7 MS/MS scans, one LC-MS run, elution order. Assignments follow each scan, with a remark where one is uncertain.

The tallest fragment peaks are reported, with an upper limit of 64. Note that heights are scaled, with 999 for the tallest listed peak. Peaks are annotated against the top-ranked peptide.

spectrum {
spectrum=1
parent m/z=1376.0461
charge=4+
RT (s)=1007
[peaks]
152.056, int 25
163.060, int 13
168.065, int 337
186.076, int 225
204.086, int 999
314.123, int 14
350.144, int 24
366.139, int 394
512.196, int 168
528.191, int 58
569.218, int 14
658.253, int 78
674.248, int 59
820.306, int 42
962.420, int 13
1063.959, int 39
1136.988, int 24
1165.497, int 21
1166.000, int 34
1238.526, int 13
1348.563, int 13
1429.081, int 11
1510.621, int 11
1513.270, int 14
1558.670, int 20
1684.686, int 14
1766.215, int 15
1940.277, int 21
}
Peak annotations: none made
Putative IDs: no peptide assigned
Observed mass: 5500.155 Da

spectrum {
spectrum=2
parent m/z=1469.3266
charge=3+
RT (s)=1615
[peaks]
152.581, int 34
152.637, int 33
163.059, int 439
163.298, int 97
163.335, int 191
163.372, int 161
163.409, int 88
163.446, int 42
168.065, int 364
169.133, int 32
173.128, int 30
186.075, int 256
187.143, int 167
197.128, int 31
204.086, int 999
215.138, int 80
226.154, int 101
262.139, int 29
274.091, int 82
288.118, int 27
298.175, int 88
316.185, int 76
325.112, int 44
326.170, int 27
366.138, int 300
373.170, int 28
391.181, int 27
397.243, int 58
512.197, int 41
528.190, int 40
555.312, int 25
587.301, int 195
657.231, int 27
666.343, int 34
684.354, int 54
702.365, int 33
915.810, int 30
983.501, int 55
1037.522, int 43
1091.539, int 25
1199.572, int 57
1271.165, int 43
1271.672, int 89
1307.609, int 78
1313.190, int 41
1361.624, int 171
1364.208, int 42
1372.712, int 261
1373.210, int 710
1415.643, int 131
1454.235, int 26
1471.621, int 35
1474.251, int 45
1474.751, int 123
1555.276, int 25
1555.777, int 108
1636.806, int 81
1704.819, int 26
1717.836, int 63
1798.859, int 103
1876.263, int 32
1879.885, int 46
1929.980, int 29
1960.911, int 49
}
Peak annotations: 262.139 (y2); 391.181 (y3); 587.301 (y5); 215.138 (b2); 316.185 (b3); 702.365 (b7); 373.170 (y3-H2O); 197.128 (b2-H2O); 298.175 (b3-H2O); 397.243 (b4-H2O); 555.312 (b6-H2O); 684.354 (b7-H2O); 187.143 (a2); 168.065 (HexNAc-2H2O); 186.075 (HexNAc-H2O); 204.086 (HexNAc); 366.138 (HexHexNAc); 528.190 (Hex2HexNAc); 1271.165 (Y0++); 1372.712 (Y1++); 1474.251 (Y2++); 1555.276 (Y3++); 226.154 (int PK); 288.118 (int SAE); 326.170 (int PVE); 1271.672 (Y0++ 13C); 1373.210 (Y1++ 13C); 1474.751 (Y2++ 13C)
Putative IDs:
  TITVSAELPKPSISSNNSKPVEDK plus an N-glycan near 1865 Da; its composition is open (good, 90%)
Observed mass: 4404.958 Da

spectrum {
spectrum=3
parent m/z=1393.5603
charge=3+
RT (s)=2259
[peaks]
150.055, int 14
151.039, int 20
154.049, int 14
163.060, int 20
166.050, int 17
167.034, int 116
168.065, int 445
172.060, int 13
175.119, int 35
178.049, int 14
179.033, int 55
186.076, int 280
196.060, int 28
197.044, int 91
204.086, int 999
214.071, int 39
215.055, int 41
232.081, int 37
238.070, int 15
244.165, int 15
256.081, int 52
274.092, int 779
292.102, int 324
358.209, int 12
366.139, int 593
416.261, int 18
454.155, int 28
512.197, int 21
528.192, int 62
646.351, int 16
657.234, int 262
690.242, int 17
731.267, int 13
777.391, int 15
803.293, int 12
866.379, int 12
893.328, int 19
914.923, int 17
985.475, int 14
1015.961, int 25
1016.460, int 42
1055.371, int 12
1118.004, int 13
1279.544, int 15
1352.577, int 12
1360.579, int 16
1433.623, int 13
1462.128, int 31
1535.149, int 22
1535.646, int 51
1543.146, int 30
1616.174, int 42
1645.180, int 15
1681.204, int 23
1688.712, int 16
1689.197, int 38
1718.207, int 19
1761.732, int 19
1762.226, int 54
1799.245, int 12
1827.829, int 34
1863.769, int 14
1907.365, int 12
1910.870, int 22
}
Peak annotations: 175.119 (y1); 416.261 (y3); 646.351 (y5); 777.391 (y6); 168.065 (HexNAc-2H2O); 186.076 (HexNAc-H2O); 204.086 (HexNAc); 274.092 (NeuAc-H2O); 292.102 (NeuAc); 366.139 (HexHexNAc); 512.197 (HexHexNAcFuc); 528.192 (Hex2HexNAc); 657.234 (HexHexNAcNeuAc); 1015.961 (Y1++); 1279.544 (Y4++); 1360.579 (Y5++); 1827.829 (Y0); 1016.460 (Y1++ 13C)
Putative IDs:
  GTFTDC(+57.02)ALAN(+2350.83)MTEQIR (good, 90%)
Calculated monoisotopic mass: 4177.6595 Da | Bond coverage: 4 of 15 | Observed mass: 4177.659 Da | Stretches of unproven order: G1-N10, T12-E13, Q14-I15

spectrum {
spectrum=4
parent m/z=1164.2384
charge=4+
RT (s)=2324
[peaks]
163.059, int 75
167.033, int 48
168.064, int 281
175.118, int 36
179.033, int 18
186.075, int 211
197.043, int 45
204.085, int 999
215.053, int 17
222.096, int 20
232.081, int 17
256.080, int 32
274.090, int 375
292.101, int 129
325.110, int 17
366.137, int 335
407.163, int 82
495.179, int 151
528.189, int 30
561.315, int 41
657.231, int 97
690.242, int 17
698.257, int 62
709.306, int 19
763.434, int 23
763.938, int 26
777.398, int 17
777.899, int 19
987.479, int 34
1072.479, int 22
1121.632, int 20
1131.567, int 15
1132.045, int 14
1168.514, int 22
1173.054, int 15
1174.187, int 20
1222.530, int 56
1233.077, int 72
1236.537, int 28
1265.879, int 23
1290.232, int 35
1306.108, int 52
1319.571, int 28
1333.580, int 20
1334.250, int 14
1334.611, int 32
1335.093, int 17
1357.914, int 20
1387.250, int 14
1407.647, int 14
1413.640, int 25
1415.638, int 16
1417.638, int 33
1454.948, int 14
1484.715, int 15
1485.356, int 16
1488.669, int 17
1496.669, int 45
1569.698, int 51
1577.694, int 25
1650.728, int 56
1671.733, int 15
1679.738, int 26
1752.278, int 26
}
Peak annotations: none made
Putative IDs: none found
Observed mass: 4652.924 Da

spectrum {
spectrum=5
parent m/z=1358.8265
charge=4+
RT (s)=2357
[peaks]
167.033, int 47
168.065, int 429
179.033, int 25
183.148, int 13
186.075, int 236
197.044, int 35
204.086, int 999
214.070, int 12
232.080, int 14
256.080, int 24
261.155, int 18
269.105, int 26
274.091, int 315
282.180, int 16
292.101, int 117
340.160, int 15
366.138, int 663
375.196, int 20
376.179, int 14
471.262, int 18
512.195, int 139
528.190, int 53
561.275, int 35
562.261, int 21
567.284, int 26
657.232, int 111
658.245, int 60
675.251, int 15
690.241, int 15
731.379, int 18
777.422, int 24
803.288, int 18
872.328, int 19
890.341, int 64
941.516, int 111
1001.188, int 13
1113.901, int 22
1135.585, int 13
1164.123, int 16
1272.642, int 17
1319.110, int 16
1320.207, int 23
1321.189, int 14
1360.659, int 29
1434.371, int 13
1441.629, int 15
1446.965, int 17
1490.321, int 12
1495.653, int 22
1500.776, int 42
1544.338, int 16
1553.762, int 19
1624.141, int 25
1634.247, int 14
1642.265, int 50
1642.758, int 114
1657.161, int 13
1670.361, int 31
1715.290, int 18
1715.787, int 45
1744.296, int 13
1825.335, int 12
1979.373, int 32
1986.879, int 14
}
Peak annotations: 261.155 (y3); 375.196 (y4); 561.275 (y5); 731.379 (y7); 941.516 (y9); 471.262 (y9++); 269.105 (b2); 675.251 (b5); 890.341 (b7); 872.328 (b7-H2O); 168.065 (HexNAc-2H2O); 186.075 (HexNAc-H2O); 204.086 (HexNAc); 274.091 (NeuAc-H2O); 292.101 (NeuAc); 366.138 (HexHexNAc); 512.195 (HexHexNAcFuc); 528.190 (Hex2HexNAc); 657.232 (HexHexNAcNeuAc); 1642.265 (Y1++); 1715.290 (Y1+Fuc++); 1986.879 (Y5++); 282.180 (int PIA); 1642.758 (Y1++ 13C); 1715.787 (Y1+Fuc++ 13C)
Putative IDs:
  MHYDQSQPPYYN(+2350.83)VTAMNVPIAVWNGGK picked at isotope +1 (good, 90%)
Calculated monoisotopic mass: 5430.2624 Da | Bond coverage: 8 of 26 | Observed mass: 5431.277 Da (M+1 peak) | Stretches of unproven order: M1-H2, Y3-Q5, S6-Q7, P8-V18, P19-I20, A21-V22, G25-K27

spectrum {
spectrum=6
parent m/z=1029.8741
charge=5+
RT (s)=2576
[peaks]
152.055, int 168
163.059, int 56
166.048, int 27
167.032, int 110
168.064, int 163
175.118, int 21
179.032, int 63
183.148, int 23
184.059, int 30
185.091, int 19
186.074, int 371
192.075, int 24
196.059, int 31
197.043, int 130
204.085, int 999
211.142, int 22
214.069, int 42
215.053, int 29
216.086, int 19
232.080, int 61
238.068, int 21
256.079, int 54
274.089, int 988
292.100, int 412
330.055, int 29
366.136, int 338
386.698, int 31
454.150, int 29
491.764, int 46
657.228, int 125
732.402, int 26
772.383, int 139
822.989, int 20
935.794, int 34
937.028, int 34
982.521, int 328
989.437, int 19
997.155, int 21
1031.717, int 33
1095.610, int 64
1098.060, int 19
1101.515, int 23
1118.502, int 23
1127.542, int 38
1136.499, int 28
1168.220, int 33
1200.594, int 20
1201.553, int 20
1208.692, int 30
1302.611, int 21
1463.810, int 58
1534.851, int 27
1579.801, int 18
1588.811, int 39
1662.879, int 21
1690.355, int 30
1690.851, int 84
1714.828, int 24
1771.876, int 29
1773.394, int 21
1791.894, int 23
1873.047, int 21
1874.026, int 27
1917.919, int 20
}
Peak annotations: none made
Putative IDs: not identified
Observed mass: 5144.334 Da

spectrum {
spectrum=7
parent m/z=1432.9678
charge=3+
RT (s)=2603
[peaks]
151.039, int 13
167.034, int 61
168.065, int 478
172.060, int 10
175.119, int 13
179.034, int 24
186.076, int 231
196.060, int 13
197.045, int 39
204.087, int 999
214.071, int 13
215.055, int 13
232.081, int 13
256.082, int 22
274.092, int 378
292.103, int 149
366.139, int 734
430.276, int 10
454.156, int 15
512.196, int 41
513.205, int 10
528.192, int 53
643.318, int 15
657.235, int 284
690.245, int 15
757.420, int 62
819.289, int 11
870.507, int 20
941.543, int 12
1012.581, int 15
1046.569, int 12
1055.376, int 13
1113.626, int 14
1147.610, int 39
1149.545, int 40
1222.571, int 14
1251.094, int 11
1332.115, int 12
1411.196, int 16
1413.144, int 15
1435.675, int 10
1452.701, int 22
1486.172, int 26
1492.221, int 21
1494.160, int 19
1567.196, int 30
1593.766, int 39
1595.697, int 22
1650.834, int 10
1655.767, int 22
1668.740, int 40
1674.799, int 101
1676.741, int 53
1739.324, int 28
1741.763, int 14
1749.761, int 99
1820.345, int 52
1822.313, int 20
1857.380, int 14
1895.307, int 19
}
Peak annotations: 175.119 (y1); 430.276 (y4); 757.420 (y7); 870.507 (y8); 941.543 (y9); 1012.581 (y10); 1113.626 (y11); 168.065 (HexNAc-2H2O); 186.076 (HexNAc-H2O); 204.087 (HexNAc); 274.092 (NeuAc-H2O); 292.103 (NeuAc); 366.139 (HexHexNAc); 512.196 (HexHexNAcFuc); 528.192 (Hex2HexNAc); 657.235 (HexHexNAcNeuAc); 1147.610 (Y1++); 1411.196 (Y4++); 1492.221 (Y5++)
Putative IDs:
  GFGVAIVGNYTAALPTEAALR, glycosylated (about 2206 Da of glycan, composition uncertain) (good, 90%)
Observed mass: 4295.882 Da

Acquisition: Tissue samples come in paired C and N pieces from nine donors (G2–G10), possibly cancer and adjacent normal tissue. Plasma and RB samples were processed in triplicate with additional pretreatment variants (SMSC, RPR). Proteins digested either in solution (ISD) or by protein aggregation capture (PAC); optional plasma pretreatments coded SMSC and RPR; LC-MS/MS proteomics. Protein cleavage by trypsin. Tandem mass spectra were obtained by HCD.